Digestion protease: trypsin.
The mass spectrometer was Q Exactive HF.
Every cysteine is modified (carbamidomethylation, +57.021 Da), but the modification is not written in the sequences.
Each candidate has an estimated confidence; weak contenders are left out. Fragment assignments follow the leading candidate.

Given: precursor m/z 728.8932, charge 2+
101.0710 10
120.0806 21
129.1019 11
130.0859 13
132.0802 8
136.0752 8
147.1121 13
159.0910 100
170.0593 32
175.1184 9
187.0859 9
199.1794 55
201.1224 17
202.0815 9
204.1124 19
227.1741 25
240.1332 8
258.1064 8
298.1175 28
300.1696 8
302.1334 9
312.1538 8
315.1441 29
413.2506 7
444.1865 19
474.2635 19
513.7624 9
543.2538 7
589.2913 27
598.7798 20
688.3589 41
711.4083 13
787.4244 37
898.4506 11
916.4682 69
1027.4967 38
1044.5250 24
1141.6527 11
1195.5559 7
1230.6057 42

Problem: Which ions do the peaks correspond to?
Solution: 147.1121 y1 +K, 474.2635 y4 +NNV, 589.2913 y5 +D, 688.3589 y6 +V, 787.4244 y7 +V, 916.4682 y8 +E, 1044.5250 y9 +Q, 1230.6057 y10 +W, 227.1741 b2 +II, 413.2506 b3 +W, 129.1019 y1-H2O, 130.0859 y1-NH3, 898.4506 y8-H2O, 1027.4967 y9-NH3, 513.7624 y9-H2O 2+, 199.1794 a2, 258.1064 int(QE), 300.1696 int(IW), 315.1441 int(WQ), 444.1865 int(WQE), 543.2538 int(WQEV), 101.0710 imm Q, 159.0910 imm W

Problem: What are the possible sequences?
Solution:
#1 IIWQEVVDNNVK (0.99)

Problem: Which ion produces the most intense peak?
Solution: The identity of the m/z 159.0910 peak is imm W: the immonium ion of tryptophan.